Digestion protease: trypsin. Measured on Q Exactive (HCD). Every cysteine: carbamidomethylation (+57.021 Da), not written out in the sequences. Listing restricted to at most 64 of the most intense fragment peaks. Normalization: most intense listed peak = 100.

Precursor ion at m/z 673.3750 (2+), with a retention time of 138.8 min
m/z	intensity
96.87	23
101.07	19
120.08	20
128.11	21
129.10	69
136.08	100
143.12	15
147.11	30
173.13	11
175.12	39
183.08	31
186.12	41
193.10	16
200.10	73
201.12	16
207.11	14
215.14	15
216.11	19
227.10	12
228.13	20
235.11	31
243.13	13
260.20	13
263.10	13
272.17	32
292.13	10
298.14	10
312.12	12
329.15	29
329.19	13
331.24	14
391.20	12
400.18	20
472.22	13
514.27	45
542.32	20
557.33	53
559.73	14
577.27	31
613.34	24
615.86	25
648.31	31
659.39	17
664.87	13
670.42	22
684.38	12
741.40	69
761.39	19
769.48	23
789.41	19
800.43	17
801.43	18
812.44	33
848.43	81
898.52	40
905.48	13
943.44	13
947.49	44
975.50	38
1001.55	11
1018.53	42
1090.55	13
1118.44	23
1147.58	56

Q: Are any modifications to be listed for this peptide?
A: No, none.

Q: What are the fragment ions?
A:
y1+ +K	147.11
y2+ +L	260.20
y3+ +A	331.24
y5+ +PE	557.33
y6+ +I	670.42
y7+ +V	769.48
y8+ +E	898.52
y10++ +GK	542.32
y11++ +F	615.86
b2+ +DF	263.10
b5+ +GKE	577.27
b7+ +VI	789.41
y1-H2O+	129.10
a2+	235.11
a3+	292.13
parent-NH3++	664.87
internal PEA	298.14
imm(F)	120.08

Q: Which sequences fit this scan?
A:
  DFGKEVIPEALK, probability 0.99
Probable co-eluting peptide: IEDELGSQAVYAGAVGQGPR/3 at m/z 673.00, with y1+ 175.12, b2+ 243.13, y2+ 272.17, y3+ 329.19, y5+ 514.27, y6+ 613.34, y7+ 684.38, y8+ 741.40, y9+ 812.44, b9+ 943.44, y10+ 975.50